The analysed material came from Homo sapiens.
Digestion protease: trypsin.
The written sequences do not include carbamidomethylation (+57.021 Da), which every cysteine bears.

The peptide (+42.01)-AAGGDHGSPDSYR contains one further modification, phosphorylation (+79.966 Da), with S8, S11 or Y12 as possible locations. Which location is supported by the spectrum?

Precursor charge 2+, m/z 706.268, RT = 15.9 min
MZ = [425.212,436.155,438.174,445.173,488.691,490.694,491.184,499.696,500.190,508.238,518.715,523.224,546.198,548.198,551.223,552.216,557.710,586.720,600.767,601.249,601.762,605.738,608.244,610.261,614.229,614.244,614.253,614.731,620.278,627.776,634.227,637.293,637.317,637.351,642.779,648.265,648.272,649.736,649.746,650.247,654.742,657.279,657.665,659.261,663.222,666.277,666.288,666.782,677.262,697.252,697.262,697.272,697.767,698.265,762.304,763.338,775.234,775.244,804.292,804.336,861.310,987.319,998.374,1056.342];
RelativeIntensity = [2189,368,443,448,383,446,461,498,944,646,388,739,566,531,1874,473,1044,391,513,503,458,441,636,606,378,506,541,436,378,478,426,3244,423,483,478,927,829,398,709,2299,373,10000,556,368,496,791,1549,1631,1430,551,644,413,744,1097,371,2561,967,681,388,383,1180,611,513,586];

The position is S8, as in (+42.01)-AAGGDHGS(+79.97)PDSYR. Supporting ion data: y3 at 425.212, y5 at 637.293 and b8 at 775.244. Fit: S8, not S11. Localization to S8 is in line with y3 at 425.212, y5 at 637.293 and b8 at 775.244; localization to Y12 is not.

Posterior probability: 99%
Fragment assignments:
657.279: p-H3PO4++
637.293: y5
763.338: y7-H3PO4
425.212: y3
551.223: b6
677.262: b8-H3PO4
861.310: y7
698.265: p-NH3++ iso1
697.767: p-NH3++
523.224: y4-NH3
649.746: y12++
775.244: b8
697.262: p-H2O++
608.244: b7
987.319: b10
1056.342: b11-H2O
548.198: y9-H2O++
600.767: y12-H3PO4++
998.374: y8
499.696: y8++
491.184: y8-NH3++
445.173: b10-H3PO4++
490.694: y8-H2O++
614.731: y11++ iso1
804.292: y6
488.691: b11-H3PO4++
614.229: y11++
620.278: y5-NH3